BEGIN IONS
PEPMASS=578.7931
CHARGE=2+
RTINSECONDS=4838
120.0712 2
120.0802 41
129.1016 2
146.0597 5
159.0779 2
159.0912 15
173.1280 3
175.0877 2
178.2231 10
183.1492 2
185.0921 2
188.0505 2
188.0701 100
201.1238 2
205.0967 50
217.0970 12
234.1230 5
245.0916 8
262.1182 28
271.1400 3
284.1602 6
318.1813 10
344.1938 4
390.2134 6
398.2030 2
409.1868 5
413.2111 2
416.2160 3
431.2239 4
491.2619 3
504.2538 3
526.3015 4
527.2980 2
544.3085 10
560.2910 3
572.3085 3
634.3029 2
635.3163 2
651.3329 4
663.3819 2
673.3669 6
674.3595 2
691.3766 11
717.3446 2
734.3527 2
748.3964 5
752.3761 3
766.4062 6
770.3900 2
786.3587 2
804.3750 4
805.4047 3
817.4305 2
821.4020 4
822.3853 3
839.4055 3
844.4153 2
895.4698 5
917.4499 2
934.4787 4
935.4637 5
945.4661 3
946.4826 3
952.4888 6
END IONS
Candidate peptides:
  FNFK(gg)TSLW (confident)
Modified residues: a diglycine remnant of ubiquitin on K4 | Formula: C56H77N13O14 | Bonds covered: 6 of 7 | Protein match: Poly [ADP-ribose] polymerase 1 (PARP1, P09874) | Protein positions: 1007-1014 | Observed mass: 1155.572 Da
Peak labels:
205.10	y1
318.18	y2
748.40	y5
895.47	y6
262.12	b2
409.19	b3
651.33	b4
752.38	b5
839.41	b6
952.49	b7
245.09	b2-NH3
634.30	b4-NH3
734.35	b5-H2O
821.40	b6-H2O
822.39	b6-NH3
934.48	b7-H2O
935.46	b7-NH3
234.12	a2
173.13	int SL-CO
201.12	int SL
344.19	int K(gg)T
390.21	int FK(gg)
413.21	int K(gg)TS-H2O
431.22	int K(gg)TS
491.26	int FK(gg)T
504.25	int NFK(gg)
544.31	int K(gg)TSL
120.08	immonium F
159.09	immonium W

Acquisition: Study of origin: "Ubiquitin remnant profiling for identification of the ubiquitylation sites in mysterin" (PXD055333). Source organism: Homo sapiens. The protein sample was treated with trypsin for digestion. For these measurements the instrument was Orbitrap Fusion Lumos and fragmentation was done by HCD.